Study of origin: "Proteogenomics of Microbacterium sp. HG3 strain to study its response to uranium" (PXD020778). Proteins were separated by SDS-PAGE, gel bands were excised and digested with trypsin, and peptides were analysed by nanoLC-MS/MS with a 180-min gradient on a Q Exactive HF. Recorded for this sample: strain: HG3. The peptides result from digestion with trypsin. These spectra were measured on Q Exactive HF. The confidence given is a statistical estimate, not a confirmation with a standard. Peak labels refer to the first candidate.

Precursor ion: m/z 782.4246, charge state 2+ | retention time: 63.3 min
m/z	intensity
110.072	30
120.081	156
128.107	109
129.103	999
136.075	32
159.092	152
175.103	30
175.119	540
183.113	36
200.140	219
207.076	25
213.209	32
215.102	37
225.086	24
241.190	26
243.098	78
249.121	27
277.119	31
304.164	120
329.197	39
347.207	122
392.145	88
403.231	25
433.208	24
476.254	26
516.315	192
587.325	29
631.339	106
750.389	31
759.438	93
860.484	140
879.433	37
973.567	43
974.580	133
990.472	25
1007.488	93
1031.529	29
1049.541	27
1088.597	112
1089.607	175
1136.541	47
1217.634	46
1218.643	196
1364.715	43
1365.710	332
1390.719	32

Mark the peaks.
175.119 → y1 +R
403.231 → y3 +LD
516.315 → y4 +L
631.339 → y5 +D
759.438 → y6 +K
860.484 → y7 +T
973.567 → y8 +L
1088.597 → y9 +D
1217.634 → y10 +E
1364.715 → y11 +F
200.140 → b2 +AK
347.207 → b3 +F
476.254 → b4 +E
183.113 → b2-NH3
329.197 → b3-H2O
392.145 → int. FED
120.081 → imm(F)

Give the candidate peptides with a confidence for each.
#1 AKFEDLTKDLLDR [99%]